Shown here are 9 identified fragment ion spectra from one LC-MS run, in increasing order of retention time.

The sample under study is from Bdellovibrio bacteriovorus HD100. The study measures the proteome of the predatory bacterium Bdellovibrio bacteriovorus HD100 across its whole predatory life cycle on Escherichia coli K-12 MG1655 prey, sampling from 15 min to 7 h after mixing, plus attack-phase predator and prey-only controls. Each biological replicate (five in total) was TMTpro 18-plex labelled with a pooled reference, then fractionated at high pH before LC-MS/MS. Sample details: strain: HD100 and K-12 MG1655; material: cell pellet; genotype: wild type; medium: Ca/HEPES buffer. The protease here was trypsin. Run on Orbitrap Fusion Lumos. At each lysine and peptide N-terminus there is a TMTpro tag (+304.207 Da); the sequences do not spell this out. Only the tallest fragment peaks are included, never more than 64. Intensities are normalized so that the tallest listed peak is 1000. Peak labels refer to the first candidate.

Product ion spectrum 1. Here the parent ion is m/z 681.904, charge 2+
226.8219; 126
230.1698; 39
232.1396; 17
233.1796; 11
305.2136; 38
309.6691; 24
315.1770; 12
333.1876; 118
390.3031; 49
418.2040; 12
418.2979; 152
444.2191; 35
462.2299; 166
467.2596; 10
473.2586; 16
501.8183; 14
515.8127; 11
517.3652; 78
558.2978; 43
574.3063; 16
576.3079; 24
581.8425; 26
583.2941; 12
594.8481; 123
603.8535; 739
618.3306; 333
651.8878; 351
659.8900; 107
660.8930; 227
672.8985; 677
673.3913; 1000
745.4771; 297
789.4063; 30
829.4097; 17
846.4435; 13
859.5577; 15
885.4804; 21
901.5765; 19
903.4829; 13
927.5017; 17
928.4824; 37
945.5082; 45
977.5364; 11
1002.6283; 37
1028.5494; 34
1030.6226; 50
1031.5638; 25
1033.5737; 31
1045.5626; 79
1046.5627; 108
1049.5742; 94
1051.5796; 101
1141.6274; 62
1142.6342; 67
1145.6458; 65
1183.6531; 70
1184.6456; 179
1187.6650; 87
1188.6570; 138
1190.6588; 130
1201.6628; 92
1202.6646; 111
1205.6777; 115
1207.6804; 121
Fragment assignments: 232.14 is y2, 305.21 is cleaved tag, 309.67 is y5++, 315.18 is y3-H2O, 333.19 is y3, 390.30 is a1, 418.30 is b1, 444.22 is y4-H2O, 462.23 is y4, 473.26 is y8++, 515.81 is b6++, 517.37 is b2, 594.85 is b8++, 618.33 is y5, 672.90 is prec-H2O++, 673.39 is prec-NH3++, 745.48 is b4, 829.41 is y7-NH3, 846.44 is y7, 901.58 is b5, 927.50 is y8-H2O, 928.48 is y8-NH3, 945.51 is y8, 1002.63 is a6, 1030.62 is b6
Best match: IVIDRETGR, 0.99

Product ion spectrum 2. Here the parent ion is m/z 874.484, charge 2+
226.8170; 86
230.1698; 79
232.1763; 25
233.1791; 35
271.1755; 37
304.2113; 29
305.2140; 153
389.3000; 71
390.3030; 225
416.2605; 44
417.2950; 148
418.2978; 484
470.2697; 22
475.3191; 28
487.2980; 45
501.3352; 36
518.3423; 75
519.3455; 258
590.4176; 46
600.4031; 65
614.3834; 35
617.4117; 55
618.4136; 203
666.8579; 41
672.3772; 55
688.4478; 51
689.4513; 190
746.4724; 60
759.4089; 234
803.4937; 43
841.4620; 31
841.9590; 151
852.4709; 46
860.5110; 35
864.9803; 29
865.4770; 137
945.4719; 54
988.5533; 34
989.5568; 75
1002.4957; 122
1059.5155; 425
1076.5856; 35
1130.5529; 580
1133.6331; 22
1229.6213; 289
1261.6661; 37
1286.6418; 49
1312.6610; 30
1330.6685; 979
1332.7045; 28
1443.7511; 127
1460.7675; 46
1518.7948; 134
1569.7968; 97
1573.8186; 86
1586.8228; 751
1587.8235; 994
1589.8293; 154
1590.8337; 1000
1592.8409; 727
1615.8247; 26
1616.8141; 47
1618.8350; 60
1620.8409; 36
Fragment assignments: 271.18 is y2-NH3, 305.21 is cleaved tag, 390.30 is a1, 416.26 is y4, 418.30 is b1, 470.27 is y5-NH3, 487.30 is y5, 501.34 is b2-H2O, 519.35 is b2, 590.42 is a3, 600.40 is b3-H2O, 618.41 is b3, 672.38 is y7, 689.45 is b4, 746.47 is b5, 759.41 is y8, 803.49 is b6, 860.51 is b7, 865.48 is prec-H2O++, 945.47 is y10, 989.56 is b8, 1002.50 is y11, 1059.52 is y12, 1076.59 is b9, 1130.55 is y13, 1229.62 is y14, 1261.67 is b11, 1312.66 is y15-H2O, 1330.67 is y15, 1332.70 is b12, 1460.77 is b14
Best match: ITVAGGGESGQAGAIR, 0.99

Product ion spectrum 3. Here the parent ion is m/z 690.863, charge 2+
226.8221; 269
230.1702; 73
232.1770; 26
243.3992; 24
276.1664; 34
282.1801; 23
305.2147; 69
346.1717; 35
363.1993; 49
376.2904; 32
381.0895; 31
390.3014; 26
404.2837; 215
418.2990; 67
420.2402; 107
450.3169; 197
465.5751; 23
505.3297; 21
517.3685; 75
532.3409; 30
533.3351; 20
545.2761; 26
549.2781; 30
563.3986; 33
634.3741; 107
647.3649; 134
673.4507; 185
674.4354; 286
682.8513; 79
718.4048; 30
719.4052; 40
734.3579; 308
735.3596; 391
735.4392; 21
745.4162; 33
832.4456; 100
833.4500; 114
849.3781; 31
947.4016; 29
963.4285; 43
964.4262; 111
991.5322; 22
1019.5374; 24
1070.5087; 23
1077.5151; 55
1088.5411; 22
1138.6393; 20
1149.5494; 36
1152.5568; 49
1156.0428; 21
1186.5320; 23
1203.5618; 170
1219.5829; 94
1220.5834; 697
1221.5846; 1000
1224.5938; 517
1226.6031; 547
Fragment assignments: 276.17 is y2, 305.21 is cleaved tag, 346.17 is y3-NH3, 363.20 is y3, 390.30 is a1, 418.30 is b1, 532.34 is b2, 549.28 is y4, 647.36 is b3, 718.40 is b4, 734.36 is y6, 832.45 is b5, 849.38 is y7, 963.43 is y8, 1088.54 is b7-NH3
Best match: LNDANWSTR, 0.90

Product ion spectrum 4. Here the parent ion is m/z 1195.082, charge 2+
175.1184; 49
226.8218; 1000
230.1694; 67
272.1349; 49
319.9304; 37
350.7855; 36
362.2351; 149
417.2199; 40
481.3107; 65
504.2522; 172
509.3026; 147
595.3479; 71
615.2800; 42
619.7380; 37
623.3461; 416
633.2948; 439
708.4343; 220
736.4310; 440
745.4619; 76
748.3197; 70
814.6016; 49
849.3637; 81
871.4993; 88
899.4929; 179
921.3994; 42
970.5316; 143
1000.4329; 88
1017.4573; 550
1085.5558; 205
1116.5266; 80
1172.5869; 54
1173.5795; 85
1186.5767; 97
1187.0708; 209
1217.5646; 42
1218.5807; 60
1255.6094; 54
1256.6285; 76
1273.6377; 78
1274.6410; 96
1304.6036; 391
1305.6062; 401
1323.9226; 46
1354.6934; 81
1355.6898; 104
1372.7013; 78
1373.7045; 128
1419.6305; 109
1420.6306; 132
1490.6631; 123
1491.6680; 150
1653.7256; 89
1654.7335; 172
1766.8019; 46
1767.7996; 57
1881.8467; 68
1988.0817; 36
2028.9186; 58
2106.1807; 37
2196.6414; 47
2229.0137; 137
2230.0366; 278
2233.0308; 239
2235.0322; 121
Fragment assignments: 175.12 is y1, 272.13 is y2-NH3, 362.24 is b1, 417.22 is y3, 481.31 is a2, 504.25 is y4, 509.30 is b2, 595.35 is a3, 615.28 is y5-H2O, 623.35 is b3, 633.29 is y5, 708.43 is a4, 736.43 is b4, 748.32 is y6, 849.36 is y7, 871.50 is a5, 899.49 is b5, 970.53 is b6, 1000.43 is y9-NH3, 1017.46 is y9, 1085.56 is b7, 1116.53 is y10, 1172.59 is b8, 1186.58 is prec-NH3++, 1187.07 is prec-NH3++ isotope, 1217.56 is y11, 1273.64 is b9, 1274.64 is b9 isotope, 1304.60 is y12, 1305.61 is y12 isotope, 1354.69 is b10-H2O, 1355.69 is b10-H2O isotope, 1372.70 is b10, 1373.70 is b10 isotope, 1419.63 is y13, 1420.63 is y13 isotope, 1490.66 is y14, 1491.67 is y14 isotope, 1653.73 is y15, 1654.73 is y15 isotope, 1766.80 is y16, 1767.80 is y16 isotope
Best match: GFNIYADSTVPATDESQNR, 0.99

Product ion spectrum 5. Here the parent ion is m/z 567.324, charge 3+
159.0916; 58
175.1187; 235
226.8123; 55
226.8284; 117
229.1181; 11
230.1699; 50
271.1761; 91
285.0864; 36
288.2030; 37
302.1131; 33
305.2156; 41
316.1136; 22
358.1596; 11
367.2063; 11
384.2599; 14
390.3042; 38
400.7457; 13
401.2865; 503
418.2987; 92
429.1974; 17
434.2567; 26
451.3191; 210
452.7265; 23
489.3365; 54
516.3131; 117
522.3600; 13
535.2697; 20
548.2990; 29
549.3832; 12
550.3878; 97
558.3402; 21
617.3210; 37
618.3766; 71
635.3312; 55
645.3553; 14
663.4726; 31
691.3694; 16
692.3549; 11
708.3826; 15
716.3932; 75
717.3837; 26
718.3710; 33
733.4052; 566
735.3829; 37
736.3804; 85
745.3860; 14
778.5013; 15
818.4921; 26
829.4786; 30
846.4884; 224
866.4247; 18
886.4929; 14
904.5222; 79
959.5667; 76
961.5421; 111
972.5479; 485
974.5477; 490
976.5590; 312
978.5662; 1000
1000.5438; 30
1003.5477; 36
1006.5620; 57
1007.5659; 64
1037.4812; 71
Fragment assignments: 159.09 is Imm-W, 305.22 is cleaved tag, 434.26 is b1, 451.32 is y1, 548.30 is b2, 550.39 is y2, 617.32 is b3-H2O, 635.33 is b3, 663.47 is y3, 708.38 is a4, 718.37 is b4-H2O, 736.38 is b4, 778.50 is y4, 1037.48 is b6
Best match: ENSTWDLVK, 0.90
Probably mixed in: LAEDILR (2+), giving 175.12 is y1, 288.20 is y2, 401.29 is y3, 489.34 is b2, 516.31 is y4, 618.38 is b3, 645.36 is y5, 716.39 is y6, 733.41 is b4, 846.49 is b5, 959.57 is b6

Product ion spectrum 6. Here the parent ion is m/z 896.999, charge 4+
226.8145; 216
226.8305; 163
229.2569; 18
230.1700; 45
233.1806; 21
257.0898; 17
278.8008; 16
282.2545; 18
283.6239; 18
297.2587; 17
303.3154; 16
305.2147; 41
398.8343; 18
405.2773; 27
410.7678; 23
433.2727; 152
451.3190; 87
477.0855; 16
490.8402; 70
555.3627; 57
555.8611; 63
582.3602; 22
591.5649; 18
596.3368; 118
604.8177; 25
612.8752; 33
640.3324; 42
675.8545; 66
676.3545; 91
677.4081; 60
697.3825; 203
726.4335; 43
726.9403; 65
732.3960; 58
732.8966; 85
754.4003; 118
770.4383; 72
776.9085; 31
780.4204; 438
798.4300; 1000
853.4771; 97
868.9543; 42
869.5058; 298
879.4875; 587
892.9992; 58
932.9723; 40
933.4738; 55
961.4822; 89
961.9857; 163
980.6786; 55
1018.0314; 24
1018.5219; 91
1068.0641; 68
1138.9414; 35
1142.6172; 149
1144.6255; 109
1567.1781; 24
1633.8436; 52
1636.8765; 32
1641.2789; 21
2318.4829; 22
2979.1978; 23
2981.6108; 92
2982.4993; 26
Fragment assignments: 305.21 is cleaved tag, 451.32 is y1, 490.84 is y3++, 555.36 is y4++, 555.86 is y4++ isotope, 604.82 is b8++, 612.88 is y5++, 640.33 is b9++, 675.85 is b10++, 676.35 is b10++ isotope, 726.43 is y7++, 726.94 is y7++ isotope, 732.40 is b11++, 732.90 is b11++ isotope, 932.97 is b15++, 933.47 is b15++ isotope, 961.48 is b16++, 961.99 is b16++ isotope, 980.68 is y3, 1018.03 is b17++
Best match: SVSRDEVMAALSGQEGIVVQDEPKK, 0.90

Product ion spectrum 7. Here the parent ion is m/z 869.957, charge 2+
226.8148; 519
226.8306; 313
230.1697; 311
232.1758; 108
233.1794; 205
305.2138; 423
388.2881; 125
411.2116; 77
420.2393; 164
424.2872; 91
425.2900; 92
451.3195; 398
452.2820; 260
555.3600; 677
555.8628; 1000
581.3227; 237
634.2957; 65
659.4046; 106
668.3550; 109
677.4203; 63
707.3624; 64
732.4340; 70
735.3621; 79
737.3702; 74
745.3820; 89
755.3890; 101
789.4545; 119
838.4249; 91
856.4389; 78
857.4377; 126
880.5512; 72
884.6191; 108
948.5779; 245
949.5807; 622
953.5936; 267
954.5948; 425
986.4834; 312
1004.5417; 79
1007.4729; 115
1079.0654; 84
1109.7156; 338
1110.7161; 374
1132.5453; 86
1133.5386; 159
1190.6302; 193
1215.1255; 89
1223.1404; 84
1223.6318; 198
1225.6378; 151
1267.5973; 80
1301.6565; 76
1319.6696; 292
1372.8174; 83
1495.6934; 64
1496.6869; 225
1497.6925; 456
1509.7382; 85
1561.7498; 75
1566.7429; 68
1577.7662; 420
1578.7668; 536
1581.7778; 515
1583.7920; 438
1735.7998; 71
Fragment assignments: 305.21 is cleaved tag, 420.24 is b1, 707.36 is a3, 732.43 is y6, 735.36 is b3, 789.45 is y7, 1004.54 is y9, 1007.47 is b6, 1190.63 is y10, 1267.60 is b8, 1301.66 is y11-H2O, 1319.67 is y11
Best match: DEWSQGPYLALR, 0.90

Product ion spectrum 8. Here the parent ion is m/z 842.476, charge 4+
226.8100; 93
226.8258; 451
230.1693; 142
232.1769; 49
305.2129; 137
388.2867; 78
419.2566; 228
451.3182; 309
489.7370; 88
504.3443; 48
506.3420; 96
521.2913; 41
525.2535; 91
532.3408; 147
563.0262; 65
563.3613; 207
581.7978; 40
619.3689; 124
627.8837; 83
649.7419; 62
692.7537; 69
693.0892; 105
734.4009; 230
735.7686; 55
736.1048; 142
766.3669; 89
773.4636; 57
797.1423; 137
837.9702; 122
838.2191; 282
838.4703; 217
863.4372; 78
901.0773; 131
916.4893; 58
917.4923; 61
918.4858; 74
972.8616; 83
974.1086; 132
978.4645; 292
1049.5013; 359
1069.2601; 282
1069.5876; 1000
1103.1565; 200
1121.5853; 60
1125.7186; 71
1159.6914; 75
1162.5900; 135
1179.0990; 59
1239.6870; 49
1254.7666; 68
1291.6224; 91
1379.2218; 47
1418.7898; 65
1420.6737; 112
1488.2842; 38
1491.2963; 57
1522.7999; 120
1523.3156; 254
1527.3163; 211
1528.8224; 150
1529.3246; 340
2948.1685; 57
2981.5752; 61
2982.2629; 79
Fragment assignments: 305.21 is cleaved tag, 419.26 is b1, 451.32 is y1, 504.34 is a2, 506.34 is y3++, 532.34 is b2, 563.03 is y6+++, 563.36 is y4++, 619.37 is b3, 627.88 is y5++, 649.74 is y8+++, 692.75 is y9+++, 693.09 is y9+++ isotope, 734.40 is b4, 735.77 is y10+++, 773.46 is y11+++, 797.14 is y12+++, 837.97 is prec-H2O++++, 838.22 is prec-NH3++++, 838.47 is prec-NH3++++ isotope, 863.44 is b5, 972.86 is b17+++, 974.11 is y8++, 978.46 is b6, 1049.50 is b7, 1103.16 is y10++, 1121.59 is b14++, 1125.72 is y4, 1159.69 is y11++, 1162.59 is b8, 1254.77 is y5, 1291.62 is b9, 1420.67 is b10
Best match: NLSDEDAIEEFLKENQKK, 0.99

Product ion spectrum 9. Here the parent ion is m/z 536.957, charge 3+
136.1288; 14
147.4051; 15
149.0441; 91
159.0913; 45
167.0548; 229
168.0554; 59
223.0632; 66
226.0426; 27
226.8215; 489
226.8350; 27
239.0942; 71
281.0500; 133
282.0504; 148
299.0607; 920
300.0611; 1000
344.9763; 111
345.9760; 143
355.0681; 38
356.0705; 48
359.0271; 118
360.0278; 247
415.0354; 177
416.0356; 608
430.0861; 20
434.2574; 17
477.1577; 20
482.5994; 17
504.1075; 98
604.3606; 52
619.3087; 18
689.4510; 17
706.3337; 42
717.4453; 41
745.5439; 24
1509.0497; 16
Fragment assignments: 159.09 is Imm-W, 434.26 is b1, 604.36 is b3, 619.31 is y5, 689.45 is a4, 706.33 is y6, 717.45 is b4
Best match: ELGLWSELSDR, 0.90